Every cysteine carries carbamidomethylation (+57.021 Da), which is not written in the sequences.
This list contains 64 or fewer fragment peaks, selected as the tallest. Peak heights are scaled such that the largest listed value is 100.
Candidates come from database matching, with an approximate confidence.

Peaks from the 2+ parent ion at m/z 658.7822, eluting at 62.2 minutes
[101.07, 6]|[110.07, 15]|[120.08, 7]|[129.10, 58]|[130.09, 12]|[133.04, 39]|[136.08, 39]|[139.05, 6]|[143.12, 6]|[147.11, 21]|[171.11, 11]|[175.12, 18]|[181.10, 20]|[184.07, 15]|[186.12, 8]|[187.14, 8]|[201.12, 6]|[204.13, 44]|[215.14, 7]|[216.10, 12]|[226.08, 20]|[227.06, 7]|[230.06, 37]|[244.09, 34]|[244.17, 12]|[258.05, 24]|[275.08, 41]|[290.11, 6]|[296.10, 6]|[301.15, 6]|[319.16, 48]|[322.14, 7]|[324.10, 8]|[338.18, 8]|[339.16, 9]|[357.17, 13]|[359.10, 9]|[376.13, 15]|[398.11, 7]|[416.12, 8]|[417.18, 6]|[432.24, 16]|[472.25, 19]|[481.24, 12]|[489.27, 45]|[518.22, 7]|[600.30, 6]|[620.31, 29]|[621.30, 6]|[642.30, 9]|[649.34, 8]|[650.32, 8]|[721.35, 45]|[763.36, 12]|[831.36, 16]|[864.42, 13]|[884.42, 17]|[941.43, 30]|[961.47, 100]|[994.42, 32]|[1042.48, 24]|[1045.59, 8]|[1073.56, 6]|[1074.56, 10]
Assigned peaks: 147.11: y(1) +K, 204.13: y(2) +G, 319.16: y(3) +D, 432.24: y(4) +I, 489.27: y(5) +G, 620.31: y(6) +M, 721.35: y(7) +T, 884.42: y(8) +Y, 941.43: y(9) +G, 1042.48: y(10) +T, 275.08: b(2) +CN, 376.13: b(3) +T, 129.10: y(1)-H2O, 130.09: y(1)-NH3, 186.12: y(2)-H2O, 301.15: y(3)-H2O, 258.05: b(2)-NH3, 359.10: b(3)-NH3, 416.12: b(4)-NH3, 133.04: a(1), 143.12: int(GI-CO), 171.11: int(GI), 216.10: int(NT), 290.11: int(TMG), 322.14: int(TGY), 417.18: int(MGID), 136.08: imm Y
Likeliest peptide: CNTGYTMGIDGK (secure)
Chemical formula: C53H85N15O20S2
Calculated mass: 1315.5537 Da
Backbone bonds with an ion: 10 of 11
Source protein: Uncharacterized protein (DPMN_146984, A0A9D4J2K8)
Order taken from the database: C1-N2

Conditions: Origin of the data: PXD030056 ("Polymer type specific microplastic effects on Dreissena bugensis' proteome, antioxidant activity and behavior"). The sample is from Dreissena rostriformis bugensis. Sample details: material: digestive gland. Proteolysis: trypsin. The measurements were made on Q Exactive HF-X.